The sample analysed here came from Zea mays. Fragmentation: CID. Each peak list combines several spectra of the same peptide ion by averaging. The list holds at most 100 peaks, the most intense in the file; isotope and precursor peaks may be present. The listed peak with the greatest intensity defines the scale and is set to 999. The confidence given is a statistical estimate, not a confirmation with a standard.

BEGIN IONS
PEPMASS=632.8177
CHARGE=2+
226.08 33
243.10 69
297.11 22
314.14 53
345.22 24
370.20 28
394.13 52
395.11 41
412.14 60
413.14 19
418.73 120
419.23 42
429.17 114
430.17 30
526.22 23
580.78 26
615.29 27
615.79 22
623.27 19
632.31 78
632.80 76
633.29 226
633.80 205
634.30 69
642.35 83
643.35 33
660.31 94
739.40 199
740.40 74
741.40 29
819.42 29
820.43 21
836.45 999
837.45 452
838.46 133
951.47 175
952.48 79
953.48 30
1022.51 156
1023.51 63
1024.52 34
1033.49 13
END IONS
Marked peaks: y3 (345.22) | y6 (642.35) | y7 (739.40) | y7++ (370.20) | y8 (836.45) | y8++ (418.73) | y9 (951.47) | y10 (1022.51) | b2 (243.10) | b3 (314.14) | b4 (429.17) | b5 (526.22) | b6 (623.27) | y8-NH3 (819.42) | b2-NH3 (226.08) | b3-NH3 (297.11) | b4-NH3 (412.14) | precursor++ (632.80) | b4-NH3 isotope (413.14) | y8++ isotope (419.23) | b4 isotope (430.17) | y6 isotope (643.35) | y7 isotope (740.40) | y7 2nd isotope (741.40) | y8-NH3 isotope (820.43) | y8 isotope (837.45) | y8 2nd isotope (838.46) | y9 isotope (952.48) | y9 2nd isotope (953.48) | y10 isotope (1023.51) | y10 2nd isotope (1024.52)
Best candidate: NQADPPPAEGLR (secure)
Chemical formula: C53H85N17O19
Cleavages seen: 6 of 11